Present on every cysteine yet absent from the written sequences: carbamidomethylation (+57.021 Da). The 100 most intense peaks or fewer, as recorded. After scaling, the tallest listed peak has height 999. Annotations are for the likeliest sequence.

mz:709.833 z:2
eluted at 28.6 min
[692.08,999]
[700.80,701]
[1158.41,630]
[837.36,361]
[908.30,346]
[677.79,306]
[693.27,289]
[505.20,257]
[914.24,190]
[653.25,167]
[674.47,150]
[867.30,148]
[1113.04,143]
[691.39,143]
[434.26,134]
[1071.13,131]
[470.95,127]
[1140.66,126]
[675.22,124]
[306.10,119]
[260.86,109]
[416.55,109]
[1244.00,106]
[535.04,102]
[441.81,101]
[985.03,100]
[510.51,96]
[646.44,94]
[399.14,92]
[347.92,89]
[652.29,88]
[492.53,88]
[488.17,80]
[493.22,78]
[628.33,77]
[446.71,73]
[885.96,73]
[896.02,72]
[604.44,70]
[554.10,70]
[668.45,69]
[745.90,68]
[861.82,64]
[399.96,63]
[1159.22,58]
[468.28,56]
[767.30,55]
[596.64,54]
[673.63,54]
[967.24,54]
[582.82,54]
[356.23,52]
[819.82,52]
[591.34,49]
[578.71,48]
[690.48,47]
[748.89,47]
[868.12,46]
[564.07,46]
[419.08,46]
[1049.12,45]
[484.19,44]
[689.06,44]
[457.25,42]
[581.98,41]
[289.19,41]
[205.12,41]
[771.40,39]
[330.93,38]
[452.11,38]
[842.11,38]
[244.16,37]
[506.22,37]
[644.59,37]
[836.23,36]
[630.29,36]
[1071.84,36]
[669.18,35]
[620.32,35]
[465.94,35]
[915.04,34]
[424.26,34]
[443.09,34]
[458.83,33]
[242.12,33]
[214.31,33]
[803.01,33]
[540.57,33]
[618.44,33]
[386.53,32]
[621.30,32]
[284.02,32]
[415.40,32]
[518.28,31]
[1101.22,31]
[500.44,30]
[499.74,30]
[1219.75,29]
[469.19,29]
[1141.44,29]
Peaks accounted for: 306.10 (y2), 434.26 (y3), 505.20 (y4), 652.29 (y5), 837.36 (y7), 908.30 (y8), 1158.41 (y10), 653.25 (y11^2+), 260.86 (b2), 347.92 (b3), 767.30 (b7), 914.24 (b8), 488.17 (y4-NH3), 493.22 (b4-H2O), 564.07 (b5-H2O), 967.24 (b9-H2O), 554.10 (a5), 692.08 (b6-H2O or y6-NH3), 700.80 (p-H2O^2+), 506.22 (y4 isotope), 1159.22 (y10 isotope)
What it could be:
1) IM(+15.99)SYAQGFAQMR - 99%
Molecular formula: C61H95N17O18S2
Explained intensity: 47%
Bonds covered: 9 of 11
Protein's organism: Trichococcus patagoniensis
Observed mass: 1417.651 Da
Order taken from the database: Q6-G7, M11-R12

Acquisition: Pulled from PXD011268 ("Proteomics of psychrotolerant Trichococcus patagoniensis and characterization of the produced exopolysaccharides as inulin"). The sample comes from Trichococcus patagoniensis. Conditions of this sample: strain: DSM 18806T; material: cells; treatment: growth at 30 °C; extract: French press lysate, in-gel tryptic digest; fraction: gel slice b. The sample was digested using trypsin. MS/MS on LTQ Orbitrap, fragmentation by CID. Low-resolution MS/MS; allow 0.5 m/z on fragment masses.